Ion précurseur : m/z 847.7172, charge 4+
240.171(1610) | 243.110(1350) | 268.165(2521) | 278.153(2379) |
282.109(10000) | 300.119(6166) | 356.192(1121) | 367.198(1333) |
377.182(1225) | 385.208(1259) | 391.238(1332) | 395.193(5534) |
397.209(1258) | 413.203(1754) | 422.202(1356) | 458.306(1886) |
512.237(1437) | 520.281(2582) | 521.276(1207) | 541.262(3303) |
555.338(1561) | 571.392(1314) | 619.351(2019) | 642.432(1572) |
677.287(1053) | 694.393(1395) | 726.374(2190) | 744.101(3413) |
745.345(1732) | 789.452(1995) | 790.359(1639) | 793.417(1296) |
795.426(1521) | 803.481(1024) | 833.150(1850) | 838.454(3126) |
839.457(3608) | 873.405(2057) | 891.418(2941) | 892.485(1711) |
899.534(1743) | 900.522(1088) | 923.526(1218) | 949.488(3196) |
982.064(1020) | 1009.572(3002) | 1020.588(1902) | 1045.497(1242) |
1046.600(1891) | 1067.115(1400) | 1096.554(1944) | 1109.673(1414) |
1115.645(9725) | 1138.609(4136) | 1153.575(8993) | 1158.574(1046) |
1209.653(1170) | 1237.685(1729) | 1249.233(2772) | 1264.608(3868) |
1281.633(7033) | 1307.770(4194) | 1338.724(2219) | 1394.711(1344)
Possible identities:
1. QFQSDALTPGLPGLEDLGIKPTPLGAEAIAVLR | good
Monoisotopic mass: 3386.8450 Da
Intensity explained: 32%
Cleavages seen: 14 of 32
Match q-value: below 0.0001
From protein: NADH dehydrogenase [ubiquinone] 1 alpha subcomplex subunit 9, mitochondrial (NEMVEDRAFT_v1g246453, A7SNV3)
Measured neutral mass: 3386.840 Da
Order not fixed by the main ion series: Q1-A6, P9-G10, G13-L14, E15-L17, G18-K20, P21-T22, P23-L24, G25-E27, A30-R33
Labelled peaks: internal-PGL (268.165), internal-AEAI (385.208), internal-PGLE (397.209), y4 (458.306), internal-PGLED (512.237), y11^2 (555.338), y5 (571.392), y6 (642.432), b6 (677.287), y22^3 (744.101), b7 (790.359), y16^2 (803.481), y25^3 (833.150), b8-18 (873.405), b8 (891.418), y9 (899.534), y19^2 (982.064), b10 (1045.497), y21^2 (1067.115), y11 (1109.673), y22^2 (1115.645), b11 (1158.574), y25^2 (1249.233), y13 (1307.770)
Likely interfering peptide: DPSIQGFC(cam)GIVEIMK, 2+, precursor 847.42. Ions: y2 (278.153), b3 (300.119), y3 (391.238), b4 (413.203), y4 (520.281), b5 (541.262), y5 (619.351), y7 (789.452), y8 (949.488), y9 (1096.554), y10 (1153.575), y11 (1281.633), y12 (1394.711)

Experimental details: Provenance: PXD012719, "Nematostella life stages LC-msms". Sampled organism(s): Nematostella vectensis. Digestion protease: trypsin. The fragmentation method was HCD, and the measurements were made on Q Exactive.